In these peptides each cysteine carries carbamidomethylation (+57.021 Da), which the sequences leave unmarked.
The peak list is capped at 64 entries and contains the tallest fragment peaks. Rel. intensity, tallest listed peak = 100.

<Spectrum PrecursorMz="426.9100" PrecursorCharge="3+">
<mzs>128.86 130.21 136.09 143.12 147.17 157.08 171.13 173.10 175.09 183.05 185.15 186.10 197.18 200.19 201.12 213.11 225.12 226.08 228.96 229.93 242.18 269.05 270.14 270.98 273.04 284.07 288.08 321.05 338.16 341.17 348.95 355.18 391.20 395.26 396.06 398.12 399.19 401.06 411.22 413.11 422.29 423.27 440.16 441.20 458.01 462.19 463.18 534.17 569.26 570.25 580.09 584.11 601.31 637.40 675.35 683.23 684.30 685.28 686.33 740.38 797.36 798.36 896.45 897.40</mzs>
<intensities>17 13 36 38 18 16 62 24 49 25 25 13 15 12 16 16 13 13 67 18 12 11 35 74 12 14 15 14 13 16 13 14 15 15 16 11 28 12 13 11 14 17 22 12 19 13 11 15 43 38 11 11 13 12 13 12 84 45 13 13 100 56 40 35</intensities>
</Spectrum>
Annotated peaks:
175.09	y1
440.16	y3
569.26	y4
684.30	y5
228.96	y5+++
797.36	y6
399.19	y6++
896.45	y7
171.13	b2
143.12	a2
157.08	y1-H2O or y2++
685.28	y5 isotope
798.36	y6 isotope
Proposed sequence: LGLVVIDEQHR
Certainty: 99%
Modified residues: none
Formula: C56H95N17O17
Precursor error: -0.8 ppm
Intensity explained: 42%
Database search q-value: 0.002
Source protein: ATP-dependent DNA helicase RecG (Tery_1158, Q116Q5)
Residues: 524-534
Species: Trichodesmium erythraeum
Precursor neutral mass: 1277.708 Da
Order not fixed by the main ion series: L1-G2, L3-V4, Q9-H10

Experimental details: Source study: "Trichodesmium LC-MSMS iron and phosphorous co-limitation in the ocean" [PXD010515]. The analysed material came from Trichodesmium erythraeum IMS101. Experimental condition: strain: IMS101. The proteins had been digested by trypsin. Which instrument? Orbitrap Fusion. Fragment tolerance: 0.5 m/z.